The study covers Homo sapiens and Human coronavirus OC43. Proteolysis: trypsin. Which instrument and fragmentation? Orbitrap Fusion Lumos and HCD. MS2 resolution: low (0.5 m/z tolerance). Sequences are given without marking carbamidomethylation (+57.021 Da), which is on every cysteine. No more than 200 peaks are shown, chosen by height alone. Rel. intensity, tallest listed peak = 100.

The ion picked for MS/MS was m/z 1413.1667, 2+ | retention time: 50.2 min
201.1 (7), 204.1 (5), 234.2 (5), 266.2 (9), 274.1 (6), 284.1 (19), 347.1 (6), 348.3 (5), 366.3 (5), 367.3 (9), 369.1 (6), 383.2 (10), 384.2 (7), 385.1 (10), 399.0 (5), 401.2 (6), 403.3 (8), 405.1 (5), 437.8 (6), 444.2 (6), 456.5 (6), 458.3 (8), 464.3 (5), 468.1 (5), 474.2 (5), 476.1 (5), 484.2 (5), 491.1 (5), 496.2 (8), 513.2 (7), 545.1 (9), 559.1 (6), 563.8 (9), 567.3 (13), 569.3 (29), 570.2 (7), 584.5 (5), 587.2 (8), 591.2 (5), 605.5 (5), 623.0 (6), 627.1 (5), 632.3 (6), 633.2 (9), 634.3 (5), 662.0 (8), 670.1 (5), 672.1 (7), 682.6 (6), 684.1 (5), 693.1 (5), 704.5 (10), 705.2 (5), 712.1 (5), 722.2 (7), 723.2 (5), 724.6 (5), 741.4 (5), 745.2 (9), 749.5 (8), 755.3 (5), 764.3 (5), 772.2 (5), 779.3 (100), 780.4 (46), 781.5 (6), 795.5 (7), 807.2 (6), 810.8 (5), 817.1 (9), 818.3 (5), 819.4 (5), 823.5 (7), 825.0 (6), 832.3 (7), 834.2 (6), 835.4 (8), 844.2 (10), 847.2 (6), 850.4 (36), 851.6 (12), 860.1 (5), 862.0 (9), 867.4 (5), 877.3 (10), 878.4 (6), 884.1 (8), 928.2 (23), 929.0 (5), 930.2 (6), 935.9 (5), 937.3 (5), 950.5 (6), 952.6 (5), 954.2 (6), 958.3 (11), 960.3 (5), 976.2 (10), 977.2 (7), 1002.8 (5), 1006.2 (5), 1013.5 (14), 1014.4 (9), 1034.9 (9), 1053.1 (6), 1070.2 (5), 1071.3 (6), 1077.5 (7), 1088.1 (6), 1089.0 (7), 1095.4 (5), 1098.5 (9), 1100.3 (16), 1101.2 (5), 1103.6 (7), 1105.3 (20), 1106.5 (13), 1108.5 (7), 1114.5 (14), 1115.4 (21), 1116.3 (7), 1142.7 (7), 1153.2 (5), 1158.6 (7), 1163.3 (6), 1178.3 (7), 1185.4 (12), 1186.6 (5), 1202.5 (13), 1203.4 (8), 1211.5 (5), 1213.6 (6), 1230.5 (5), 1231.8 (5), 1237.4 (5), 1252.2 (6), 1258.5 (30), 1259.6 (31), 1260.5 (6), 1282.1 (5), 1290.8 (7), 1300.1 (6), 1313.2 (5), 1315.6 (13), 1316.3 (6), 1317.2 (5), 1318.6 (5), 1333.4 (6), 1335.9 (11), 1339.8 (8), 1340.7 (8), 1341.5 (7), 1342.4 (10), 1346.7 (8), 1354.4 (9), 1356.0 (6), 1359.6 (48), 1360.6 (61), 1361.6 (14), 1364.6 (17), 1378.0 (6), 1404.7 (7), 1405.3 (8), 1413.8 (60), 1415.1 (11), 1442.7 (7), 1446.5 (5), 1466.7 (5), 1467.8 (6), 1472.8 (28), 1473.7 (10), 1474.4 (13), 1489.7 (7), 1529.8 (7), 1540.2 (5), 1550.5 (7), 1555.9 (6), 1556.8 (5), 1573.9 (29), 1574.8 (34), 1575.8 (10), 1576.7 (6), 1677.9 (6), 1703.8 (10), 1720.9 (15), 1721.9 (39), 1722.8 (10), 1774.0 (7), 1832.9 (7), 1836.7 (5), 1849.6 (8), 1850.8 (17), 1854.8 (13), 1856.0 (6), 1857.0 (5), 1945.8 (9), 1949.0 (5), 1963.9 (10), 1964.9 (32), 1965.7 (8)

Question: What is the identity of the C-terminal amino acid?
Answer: Lysine [K].

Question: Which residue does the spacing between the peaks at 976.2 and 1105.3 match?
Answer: Observed 129.1, residue mass 129.0, matched to glutamate (E).

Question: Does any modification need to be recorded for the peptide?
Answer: Nope.

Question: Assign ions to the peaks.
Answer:
284.1,y(2)
383.2,y(3)
569.3,y(5)
779.3,y(7)
850.4,y(8)
1013.5,y(9)
1114.5,y(10)
1258.5,y(12)
1359.6,y(13)
1472.8,y(14)
1573.9,y(15)
1720.9,y(16)
1963.9,y(18)
401.2,b(4)
976.2,b(9)
1105.3,b(10)
1466.7,b(13)
1703.8,y(16)-NH3
1832.9,y(17)-NH3
484.2,b(5)-H2O
958.3,b(9)-H2O
201.1,a(2)
474.2,a(5)
1077.5,a(10)
570.2,y(5) isotope
780.4,y(7) isotope
851.6,y(8) isotope
977.2,b(9) isotope
1014.4,y(9) isotope
1467.8,b(13) isotope
1473.7,y(14) isotope
1574.8,y(15) isotope

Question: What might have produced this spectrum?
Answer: VEGDTCSLNEFTITGSTYAPIGEVHK (confidence 99%)

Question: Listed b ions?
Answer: b4, b9, b10 and b13.

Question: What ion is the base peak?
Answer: m/z 779.3, ion y(7), the last 7 residues (PIGEVHK), charge 1+.

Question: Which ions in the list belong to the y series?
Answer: y2, y3, y5, y7, y8, y9, y10, y12, y13, y14, y15, y16 and y18.

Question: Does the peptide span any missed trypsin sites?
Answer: No, none.